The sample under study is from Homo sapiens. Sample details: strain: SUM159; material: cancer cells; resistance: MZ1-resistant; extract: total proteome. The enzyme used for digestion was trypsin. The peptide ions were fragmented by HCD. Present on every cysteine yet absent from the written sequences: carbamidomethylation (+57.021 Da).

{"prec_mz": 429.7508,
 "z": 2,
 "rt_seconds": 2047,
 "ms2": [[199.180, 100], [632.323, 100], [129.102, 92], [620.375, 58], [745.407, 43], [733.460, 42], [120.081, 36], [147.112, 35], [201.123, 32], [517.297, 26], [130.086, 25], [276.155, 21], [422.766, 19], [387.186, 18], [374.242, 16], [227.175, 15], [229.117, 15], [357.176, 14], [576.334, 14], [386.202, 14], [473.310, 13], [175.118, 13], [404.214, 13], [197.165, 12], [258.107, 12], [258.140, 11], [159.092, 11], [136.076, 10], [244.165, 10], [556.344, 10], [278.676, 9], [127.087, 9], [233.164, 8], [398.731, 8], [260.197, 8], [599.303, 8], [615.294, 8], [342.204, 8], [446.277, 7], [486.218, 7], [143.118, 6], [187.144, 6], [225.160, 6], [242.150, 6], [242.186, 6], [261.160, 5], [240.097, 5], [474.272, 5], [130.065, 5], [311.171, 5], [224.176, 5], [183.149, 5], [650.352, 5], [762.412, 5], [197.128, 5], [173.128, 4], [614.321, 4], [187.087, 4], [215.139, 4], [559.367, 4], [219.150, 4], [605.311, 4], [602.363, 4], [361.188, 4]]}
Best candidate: IIDIQEK
Match confidence: 0.90
Could also be: none found
Modifications: none | Formula: C38H67N9O13 | Precursor error: +1.4 ppm | Explained intensity: 58% | Residues whose order the peaks leave open: none
Annotation:
147.112: y1
276.155: y2
404.214: y3
517.297: y4
632.323: y5
745.407: y6
227.175: b2
342.204: b3
129.102: y1-H2O
130.086: y1-NH3
386.202: y3-H2O
387.186: y3-NH3
615.294: y5-NH3
199.180: a2
201.123: int ID-CO
229.117: int ID
240.097: int QE-H2O
242.150: int IQ
258.107: int QE
357.176: int DIQ
486.218: int DIQE